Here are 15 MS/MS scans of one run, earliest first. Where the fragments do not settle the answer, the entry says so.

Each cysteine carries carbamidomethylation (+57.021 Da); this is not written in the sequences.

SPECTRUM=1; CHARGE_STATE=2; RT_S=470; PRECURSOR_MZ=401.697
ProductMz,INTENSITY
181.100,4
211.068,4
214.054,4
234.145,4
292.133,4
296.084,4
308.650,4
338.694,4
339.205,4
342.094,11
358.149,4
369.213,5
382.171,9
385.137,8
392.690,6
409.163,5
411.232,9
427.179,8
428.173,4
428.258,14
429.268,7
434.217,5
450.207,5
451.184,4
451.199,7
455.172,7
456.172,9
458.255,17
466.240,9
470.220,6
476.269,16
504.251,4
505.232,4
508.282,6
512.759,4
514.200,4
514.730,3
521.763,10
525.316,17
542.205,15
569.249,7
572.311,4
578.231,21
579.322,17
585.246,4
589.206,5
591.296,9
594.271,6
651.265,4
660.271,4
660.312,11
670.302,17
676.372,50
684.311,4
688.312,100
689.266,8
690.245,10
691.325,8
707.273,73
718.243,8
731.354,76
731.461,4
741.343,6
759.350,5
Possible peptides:
1) AAS[Dehydrated]DELSK [fairly high]
PTMs: dehydration on S3; Calculated monoisotopic mass: 801.3868 Da
Assigned peaks: 234.145 is y2, 385.137 is AS[Dehydrated]DE internal, 392.690 is precursor-H2O^2+, 427.179 is S[Dehydrated]DEL internal, 428.173 is a5, 456.172 is b5, 458.255 is y4-H2O, 476.269 is y4, 569.249 is b6, 591.296 is y5, 660.312 is y6, 731.354 is y7

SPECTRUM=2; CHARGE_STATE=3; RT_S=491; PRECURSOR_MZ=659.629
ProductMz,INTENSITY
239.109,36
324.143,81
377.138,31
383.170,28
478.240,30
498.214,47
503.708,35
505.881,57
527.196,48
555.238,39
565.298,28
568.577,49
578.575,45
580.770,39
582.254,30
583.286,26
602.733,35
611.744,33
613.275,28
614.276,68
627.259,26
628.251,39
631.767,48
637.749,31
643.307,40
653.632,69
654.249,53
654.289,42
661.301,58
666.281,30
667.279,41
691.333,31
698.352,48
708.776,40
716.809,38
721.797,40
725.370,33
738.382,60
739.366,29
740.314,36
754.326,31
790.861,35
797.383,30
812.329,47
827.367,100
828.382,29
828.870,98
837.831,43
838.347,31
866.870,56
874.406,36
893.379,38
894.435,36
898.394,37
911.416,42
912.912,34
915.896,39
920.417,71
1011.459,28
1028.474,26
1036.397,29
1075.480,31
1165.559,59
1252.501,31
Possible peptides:
1) HWGSTNEHGSEHTVDGVK [medium]
Assigned peaks: 324.143 is b2, 503.708 is b9^2+, 583.286 is y11^2+, 602.733 is b11-H2O^2+, 611.744 is b11^2+, 653.632 is precursor-H2O^3+, 721.797 is b13-H2O^2+, 738.382 is y7-NH3, 812.329 is b7, 827.367 is y16^2+, 911.416 is y17-H2O^2+, 915.896 is b17^2+, 920.417 is y17^2+, 1011.459 is y10-NH3, 1165.559 is y11

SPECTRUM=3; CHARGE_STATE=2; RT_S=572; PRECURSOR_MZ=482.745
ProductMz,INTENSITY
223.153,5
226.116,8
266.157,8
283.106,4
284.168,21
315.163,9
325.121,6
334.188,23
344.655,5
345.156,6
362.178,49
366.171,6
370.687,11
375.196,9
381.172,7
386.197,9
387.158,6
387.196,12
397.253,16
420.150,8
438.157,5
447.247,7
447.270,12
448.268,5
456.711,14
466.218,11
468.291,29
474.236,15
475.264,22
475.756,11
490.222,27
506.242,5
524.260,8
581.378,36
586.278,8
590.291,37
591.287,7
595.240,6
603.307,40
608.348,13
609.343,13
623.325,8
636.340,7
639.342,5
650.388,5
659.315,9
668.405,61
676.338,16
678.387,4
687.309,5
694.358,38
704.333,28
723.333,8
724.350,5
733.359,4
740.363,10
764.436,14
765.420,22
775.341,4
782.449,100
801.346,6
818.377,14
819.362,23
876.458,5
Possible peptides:
1) [Glu->pyro-Glu]-ELHLDNNK [medium]
Assigned peaks: 334.188 is a3, 362.178 is b3, 370.687 is y6^2+, 375.196 is y3, 447.270 is a4, 474.236 is precursor-NH3^2+, 475.264 is b4, 490.222 is y4, 586.278 is y5-NH3, 590.291 is b5, 603.307 is y5, 676.338 is a6, 687.309 is b6-NH3, 704.333 is b6, 723.333 is y6-NH3, 740.363 is y6, 801.346 is b7-NH3, 818.377 is b7

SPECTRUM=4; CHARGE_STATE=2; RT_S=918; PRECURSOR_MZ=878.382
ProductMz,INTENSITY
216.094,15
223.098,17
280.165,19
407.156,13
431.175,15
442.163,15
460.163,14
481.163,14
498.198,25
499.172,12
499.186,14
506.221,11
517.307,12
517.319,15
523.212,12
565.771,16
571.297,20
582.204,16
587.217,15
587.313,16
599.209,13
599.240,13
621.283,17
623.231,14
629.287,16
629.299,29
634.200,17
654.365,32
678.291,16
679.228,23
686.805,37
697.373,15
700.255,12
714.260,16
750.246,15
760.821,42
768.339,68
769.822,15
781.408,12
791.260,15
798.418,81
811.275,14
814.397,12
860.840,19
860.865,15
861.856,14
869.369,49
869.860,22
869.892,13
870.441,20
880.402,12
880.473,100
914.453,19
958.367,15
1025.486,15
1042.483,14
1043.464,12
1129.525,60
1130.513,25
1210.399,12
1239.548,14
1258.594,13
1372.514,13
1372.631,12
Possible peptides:
1) GYYN[Deamidated]QSEDGSHTLQR [fairly high]
2) GYYNQ[Deamidated]SEDGSHTLQR [very low]
The site of the modification is ambiguous.
PTMs: deamidation on N4; Calculated monoisotopic mass: 1754.7496 Da
Assigned peaks for the first candidate: 407.156 is YN[Deamidated]Q internal, 442.163 is YYN[Deamidated] internal, 460.163 is N[Deamidated]QSE internal, 481.163 is b4-H2O, 499.186 is b4, 517.307 is y4, 629.299 is y11^2+, 654.365 is y5, 678.291 is y12-NH3^2+, 686.805 is y12^2+, 714.260 is b6, 768.339 is y13^2+, 781.408 is y7-NH3, 798.418 is y7, 869.369 is precursor-H2O^2+, 869.860 is precursor-NH3^2+, 1042.483 is y9, 1129.525 is y10, 1239.548 is y11-H2O, 1372.631 is y12

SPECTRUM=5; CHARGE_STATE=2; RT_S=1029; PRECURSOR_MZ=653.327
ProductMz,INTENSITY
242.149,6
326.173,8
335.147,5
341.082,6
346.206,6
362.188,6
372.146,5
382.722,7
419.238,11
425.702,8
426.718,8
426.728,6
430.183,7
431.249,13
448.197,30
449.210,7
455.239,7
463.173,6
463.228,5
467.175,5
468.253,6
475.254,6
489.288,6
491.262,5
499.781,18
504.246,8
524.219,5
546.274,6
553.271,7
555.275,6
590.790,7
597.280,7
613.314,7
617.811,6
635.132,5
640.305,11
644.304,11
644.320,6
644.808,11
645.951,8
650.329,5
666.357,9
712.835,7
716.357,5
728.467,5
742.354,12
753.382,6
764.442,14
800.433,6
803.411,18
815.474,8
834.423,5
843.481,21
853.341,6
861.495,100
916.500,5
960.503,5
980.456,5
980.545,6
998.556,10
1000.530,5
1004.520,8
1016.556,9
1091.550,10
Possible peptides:
1) ASGSSIHLYNTR [fairly high]
PTMs: none; Calculated monoisotopic mass: 1304.6473 Da
Assigned peaks: 372.146 is b5-H2O, 553.271 is y4, 617.811 is y11^2+, 640.305 is b7, 644.320 is precursor-H2O^2+, 644.808 is precursor-NH3^2+, 666.357 is y5, 753.382 is b8, 803.411 is y6, 916.500 is y7

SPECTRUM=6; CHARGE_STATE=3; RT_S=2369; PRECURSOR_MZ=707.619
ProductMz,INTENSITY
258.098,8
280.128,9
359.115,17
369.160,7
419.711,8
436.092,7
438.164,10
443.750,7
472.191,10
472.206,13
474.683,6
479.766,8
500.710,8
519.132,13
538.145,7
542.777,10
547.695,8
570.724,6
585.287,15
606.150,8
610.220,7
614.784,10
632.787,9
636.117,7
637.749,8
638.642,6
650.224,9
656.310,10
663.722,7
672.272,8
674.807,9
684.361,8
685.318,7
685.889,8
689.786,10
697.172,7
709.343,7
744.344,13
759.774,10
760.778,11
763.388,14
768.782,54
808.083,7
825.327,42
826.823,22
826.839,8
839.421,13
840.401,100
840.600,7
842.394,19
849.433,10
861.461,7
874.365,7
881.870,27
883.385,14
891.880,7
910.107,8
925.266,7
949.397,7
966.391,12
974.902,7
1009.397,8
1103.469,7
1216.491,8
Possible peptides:
1) DGGELLCCDTCPSSYHIH [fairly high]
PTMs: only the fixed ones; Calculated monoisotopic mass: 2119.8398 Da
Assigned peaks: 359.115 is b4, 436.092 is CCD internal, 472.206 is b5, 500.710 is y8^2+, 585.287 is b6, 656.310 is y5, 759.774 is y12-H2O^2+, 768.782 is y12^2+, 825.327 is y13^2+, 840.401 is y7, 881.870 is y14^2+, 974.902 is y16^2+, 1216.491 is y10

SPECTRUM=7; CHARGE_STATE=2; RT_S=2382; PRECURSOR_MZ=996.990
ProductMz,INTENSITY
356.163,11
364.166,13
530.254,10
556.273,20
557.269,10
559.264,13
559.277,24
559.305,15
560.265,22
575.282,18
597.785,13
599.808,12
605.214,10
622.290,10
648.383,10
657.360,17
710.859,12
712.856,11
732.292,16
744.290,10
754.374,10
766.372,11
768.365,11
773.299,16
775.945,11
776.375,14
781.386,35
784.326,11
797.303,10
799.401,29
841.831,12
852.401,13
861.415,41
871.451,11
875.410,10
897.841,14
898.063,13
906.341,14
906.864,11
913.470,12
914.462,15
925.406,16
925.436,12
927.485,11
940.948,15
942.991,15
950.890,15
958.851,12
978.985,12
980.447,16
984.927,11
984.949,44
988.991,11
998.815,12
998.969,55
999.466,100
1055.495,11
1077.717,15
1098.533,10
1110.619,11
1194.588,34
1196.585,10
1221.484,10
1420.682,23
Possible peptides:
1) LSAGTGSPQPPSFTYAQQR [low]
Assigned peaks: 556.273 is b7-H2O, 766.372 is y6, 781.386 is b9-H2O, 799.401 is b9, 852.401 is y16-H2O^2+, 861.415 is y16^2+, 913.470 is y7, 1194.588 is y10

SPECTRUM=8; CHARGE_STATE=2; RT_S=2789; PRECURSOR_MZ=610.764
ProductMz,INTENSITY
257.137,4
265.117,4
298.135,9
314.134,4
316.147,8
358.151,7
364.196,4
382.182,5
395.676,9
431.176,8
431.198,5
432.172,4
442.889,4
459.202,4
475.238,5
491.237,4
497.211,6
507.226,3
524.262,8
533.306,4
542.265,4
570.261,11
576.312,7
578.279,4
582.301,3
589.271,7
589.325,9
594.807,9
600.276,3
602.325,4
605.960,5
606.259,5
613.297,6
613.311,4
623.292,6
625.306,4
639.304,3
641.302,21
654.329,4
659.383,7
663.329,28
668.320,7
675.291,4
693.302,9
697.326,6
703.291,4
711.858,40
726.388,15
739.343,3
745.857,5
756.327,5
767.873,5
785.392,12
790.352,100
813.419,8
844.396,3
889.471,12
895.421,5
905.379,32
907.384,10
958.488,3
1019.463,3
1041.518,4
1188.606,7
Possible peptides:
1) DSLDPSFTHAM [high]
PTMs: none; Calculated monoisotopic mass: 1219.5179 Da
Assigned peaks: 298.135 is b3-H2O, 316.147 is b3, 358.151 is y3, 395.676 is y7^2+, 431.176 is b4, 459.202 is y4, 570.261 is PSFTH internal, 606.259 is y5, 641.302 is PSFTHA internal, 675.291 is y6-H2O, 693.302 is y6, 790.352 is y7, 905.379 is y8

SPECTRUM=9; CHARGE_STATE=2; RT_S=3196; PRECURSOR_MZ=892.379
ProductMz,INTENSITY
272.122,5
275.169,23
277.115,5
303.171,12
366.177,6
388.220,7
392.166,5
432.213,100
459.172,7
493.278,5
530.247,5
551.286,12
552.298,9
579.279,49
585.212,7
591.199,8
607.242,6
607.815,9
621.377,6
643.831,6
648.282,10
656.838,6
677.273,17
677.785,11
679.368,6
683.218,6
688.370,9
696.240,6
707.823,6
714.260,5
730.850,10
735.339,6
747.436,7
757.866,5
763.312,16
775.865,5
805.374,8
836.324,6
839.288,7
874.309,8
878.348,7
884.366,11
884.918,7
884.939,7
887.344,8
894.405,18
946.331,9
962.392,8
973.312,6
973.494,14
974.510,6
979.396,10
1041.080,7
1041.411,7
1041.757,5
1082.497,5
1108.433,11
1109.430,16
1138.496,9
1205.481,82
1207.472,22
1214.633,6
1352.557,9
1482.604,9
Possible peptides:
1) [Delta:H(2)C(2)]-IYEFPETDDEEENK [fairly high]
PTMs: an acetaldehyde adduct on the N-terminus; Calculated monoisotopic mass: 1782.7472 Da
Assigned peaks: 303.171 is b2, 432.213 is b3, 551.286 is a4, 579.279 is b4, 648.282 is y5, 763.312 is y6, 805.374 is b6, 878.348 is y7, 979.396 is y8, 1108.433 is y9, 1205.481 is y10, 1352.557 is y11

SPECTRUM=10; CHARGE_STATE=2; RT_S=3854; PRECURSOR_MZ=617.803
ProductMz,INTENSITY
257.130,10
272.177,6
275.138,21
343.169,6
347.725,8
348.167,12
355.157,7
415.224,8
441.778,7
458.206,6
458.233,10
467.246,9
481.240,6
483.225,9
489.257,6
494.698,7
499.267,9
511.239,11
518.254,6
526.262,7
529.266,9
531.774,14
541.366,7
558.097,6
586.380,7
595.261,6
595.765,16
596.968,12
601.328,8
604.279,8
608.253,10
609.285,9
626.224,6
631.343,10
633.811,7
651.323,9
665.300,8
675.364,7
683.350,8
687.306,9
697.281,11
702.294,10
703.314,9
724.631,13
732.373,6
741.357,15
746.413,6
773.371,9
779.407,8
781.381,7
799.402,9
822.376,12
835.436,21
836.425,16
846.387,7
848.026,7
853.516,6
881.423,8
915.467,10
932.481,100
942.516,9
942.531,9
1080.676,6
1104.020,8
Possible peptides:
1) [Delta:H(2)C(2)]-EFPGFLENQK [fairly high]
PTMs: an acetaldehyde adduct on the N-terminus; Calculated monoisotopic mass: 1233.6030 Da
Assigned peaks: 275.138 is a2, 458.233 is y8-NH3^2+, 518.254 is y4, 531.774 is y9-NH3^2+, 604.279 is b5, 609.285 is precursor-NH3^2+, 631.343 is y5, 835.436 is y7, 846.387 is b7, 915.467 is y8-NH3, 932.481 is y8

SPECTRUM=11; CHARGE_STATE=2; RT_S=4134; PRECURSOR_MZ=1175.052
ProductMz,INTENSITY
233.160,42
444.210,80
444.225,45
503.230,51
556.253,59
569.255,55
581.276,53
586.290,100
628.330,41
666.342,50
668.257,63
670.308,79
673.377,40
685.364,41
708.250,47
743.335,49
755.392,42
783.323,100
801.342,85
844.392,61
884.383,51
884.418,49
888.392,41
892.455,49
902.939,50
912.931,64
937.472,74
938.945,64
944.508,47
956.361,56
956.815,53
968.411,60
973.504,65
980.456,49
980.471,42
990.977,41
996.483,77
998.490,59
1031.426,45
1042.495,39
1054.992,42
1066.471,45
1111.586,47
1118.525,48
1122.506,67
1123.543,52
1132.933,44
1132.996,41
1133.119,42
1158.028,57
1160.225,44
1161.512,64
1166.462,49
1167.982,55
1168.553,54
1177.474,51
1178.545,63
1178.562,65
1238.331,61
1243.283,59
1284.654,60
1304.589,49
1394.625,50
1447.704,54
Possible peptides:
1) ELDPTNMTYITN[Deamidated]QAAVYFEK [medium]
2) ELDPTNMTYITNQ[Deamidated]AAVYFEK [very low]
The site of the modification is ambiguous.
Assigned peaks for the first candidate: 569.255 is y4-NH3, 586.290 is y4, 670.308 is b6, 685.364 is y5, 801.342 is b7, 884.383 is b8-H2O, 937.472 is y8-H2O, 938.945 is y16-H2O^2+, 996.483 is y17^2+, 1161.512 is b10-NH3, 1178.545 is b10, 1284.654 is y11, 1394.625 is b12, 1447.704 is y12

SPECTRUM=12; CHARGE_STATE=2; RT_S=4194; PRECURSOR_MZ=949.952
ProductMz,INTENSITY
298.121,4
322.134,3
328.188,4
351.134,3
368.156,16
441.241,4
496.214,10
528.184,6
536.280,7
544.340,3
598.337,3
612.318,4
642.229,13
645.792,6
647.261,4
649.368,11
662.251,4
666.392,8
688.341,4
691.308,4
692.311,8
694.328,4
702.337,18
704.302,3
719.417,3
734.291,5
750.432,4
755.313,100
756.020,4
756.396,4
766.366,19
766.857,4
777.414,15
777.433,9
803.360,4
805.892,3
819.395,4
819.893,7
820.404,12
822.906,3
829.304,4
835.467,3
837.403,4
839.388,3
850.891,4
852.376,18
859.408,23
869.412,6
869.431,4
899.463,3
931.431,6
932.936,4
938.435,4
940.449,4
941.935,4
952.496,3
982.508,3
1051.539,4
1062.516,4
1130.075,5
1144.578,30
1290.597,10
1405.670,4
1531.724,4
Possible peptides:
1) M[Oxidation]DHQNIPPLNNLQWY [high]
PTMs: oxidation on M1; Calculated monoisotopic mass: 1897.8781 Da
Assigned peaks: 368.156 is y2, 496.214 is y3, 528.184 is b4, 536.280 is PPLNN internal, 642.229 is b5, 645.792 is b11^2+, 649.368 is PPLNNL internal, 702.337 is b12^2+, 755.313 is b6, 766.366 is b13^2+, 837.403 is y6, 850.891 is b14-NH3^2+, 852.376 is b7, 859.408 is b14^2+, 1062.516 is b9, 1144.578 is y9, 1290.597 is b11, 1531.724 is b13

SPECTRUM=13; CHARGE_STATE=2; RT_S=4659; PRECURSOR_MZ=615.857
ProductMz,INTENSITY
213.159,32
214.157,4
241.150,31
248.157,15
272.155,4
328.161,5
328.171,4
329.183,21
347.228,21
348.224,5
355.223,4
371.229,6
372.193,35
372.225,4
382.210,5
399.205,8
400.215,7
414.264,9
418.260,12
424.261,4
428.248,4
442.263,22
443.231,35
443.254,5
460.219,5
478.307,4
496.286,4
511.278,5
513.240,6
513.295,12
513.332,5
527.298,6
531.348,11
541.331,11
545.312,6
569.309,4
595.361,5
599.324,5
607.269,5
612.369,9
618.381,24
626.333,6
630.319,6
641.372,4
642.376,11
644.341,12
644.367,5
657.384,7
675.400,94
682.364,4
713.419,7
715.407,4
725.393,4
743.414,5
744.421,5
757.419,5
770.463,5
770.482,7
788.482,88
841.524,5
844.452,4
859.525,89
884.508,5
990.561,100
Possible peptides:
1) [Delta:H(2)C(2)]-TLMALGSLAVTK [fairly high]
PTMs: an acetaldehyde adduct on the N-terminus; Calculated monoisotopic mass: 1229.7053 Da
Assigned peaks: 213.159 is a2, 241.150 is b2, 248.157 is y2, 329.183 is ALGS internal, 347.228 is y3, 371.229 is LGSL internal, 372.193 is b3, 418.260 is y4, 443.231 is b4, 513.332 is y5-H2O, 531.348 is y5, 618.381 is y6, 657.384 is y7-H2O, 675.400 is y7, 682.364 is b7-H2O, 770.482 is y8-H2O, 788.482 is y8, 841.524 is y9-H2O, 859.525 is y9, 990.561 is y10

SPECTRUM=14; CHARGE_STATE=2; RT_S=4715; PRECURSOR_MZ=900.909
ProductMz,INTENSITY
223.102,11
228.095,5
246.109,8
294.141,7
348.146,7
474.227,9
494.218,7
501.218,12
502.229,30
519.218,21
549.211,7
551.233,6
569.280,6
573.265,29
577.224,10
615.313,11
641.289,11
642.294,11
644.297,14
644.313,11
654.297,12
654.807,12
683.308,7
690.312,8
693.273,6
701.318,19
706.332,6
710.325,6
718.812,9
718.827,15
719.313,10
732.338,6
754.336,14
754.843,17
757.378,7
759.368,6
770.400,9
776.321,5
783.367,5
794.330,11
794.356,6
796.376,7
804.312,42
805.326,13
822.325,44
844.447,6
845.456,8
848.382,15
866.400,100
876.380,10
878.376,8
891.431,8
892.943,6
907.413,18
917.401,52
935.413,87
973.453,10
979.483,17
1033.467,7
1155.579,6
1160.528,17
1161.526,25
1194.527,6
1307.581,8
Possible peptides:
1) SGTICSSELPGAFEAAGF [fairly high]
PTMs: only the fixed ones; Calculated monoisotopic mass: 1799.8036 Da
Assigned peaks: 223.102 is y2, 228.095 is b3-H2O, 246.109 is b3, 294.141 is y3, 494.218 is y5, 501.218 is b5-H2O, 502.229 is PGAFE internal, 519.218 is b5, 573.265 is PGAFEA internal, 641.289 is y6, 693.273 is b7, 794.330 is a8, 804.312 is b8-H2O, 822.325 is b8, 848.382 is y9-H2O, 866.400 is y9, 907.413 is a9, 917.401 is b9-H2O, 935.413 is b9, 979.483 is y10, 1160.528 is b12, 1161.526 is b12 13C, 1307.581 is b13

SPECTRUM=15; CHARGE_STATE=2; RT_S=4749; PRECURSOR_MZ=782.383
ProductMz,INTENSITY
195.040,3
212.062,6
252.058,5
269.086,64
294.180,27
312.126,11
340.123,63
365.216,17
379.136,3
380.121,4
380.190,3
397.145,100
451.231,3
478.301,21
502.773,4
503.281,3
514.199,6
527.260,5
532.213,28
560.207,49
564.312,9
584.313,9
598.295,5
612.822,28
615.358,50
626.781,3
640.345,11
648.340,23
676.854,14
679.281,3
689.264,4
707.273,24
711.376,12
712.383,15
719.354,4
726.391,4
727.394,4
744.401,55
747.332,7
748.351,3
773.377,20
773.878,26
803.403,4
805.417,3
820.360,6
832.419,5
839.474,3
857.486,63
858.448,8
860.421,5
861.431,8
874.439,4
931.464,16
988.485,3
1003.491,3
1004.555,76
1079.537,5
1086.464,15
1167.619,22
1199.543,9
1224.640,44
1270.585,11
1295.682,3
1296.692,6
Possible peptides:
1) N[Ammonia-loss]NGAGYFLEHLAFK [very low]
2) NN[Ammonia-loss]GAGYFLEHLAFK [very low]
The site of the modification is ambiguous.
Assigned peaks for the first candidate: 195.040 is b2-NH3, 252.058 is b3-NH3, 269.086 is b3, 294.180 is y2, 340.123 is b4, 365.216 is y3, 379.136 is b5-H2O, 380.121 is b5-NH3, 380.190 is LEH internal, 397.145 is b5, 451.231 is EHLA internal, 478.301 is y4, 502.773 is y8^2+, 527.260 is FLEH internal, 532.213 is a6, 560.207 is b6, 584.313 is y9^2+, 612.822 is y10^2+, 615.358 is y5, 626.781 is b12-H2O^2+, 648.340 is y11^2+, 676.854 is y12^2+, 679.281 is a7, 689.264 is b7-H2O, 707.273 is b7, 726.391 is y6-H2O, 744.401 is y6, 773.377 is precursor-H2O^2+, 773.878 is precursor-NH3^2+, 820.360 is b8, 839.474 is y7-H2O, 857.486 is y7, 1004.555 is y8, 1086.464 is b10, 1167.619 is y9, 1199.543 is b11, 1224.640 is y10, 1270.585 is b12, 1295.682 is y11

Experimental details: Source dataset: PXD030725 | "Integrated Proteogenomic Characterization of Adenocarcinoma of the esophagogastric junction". The sample was obtained from Homo sapiens. Experimental condition: material: esophagogastric junction tissue. Enzymatic digestion was performed using trypsin. The mass spectrometer was autoflex.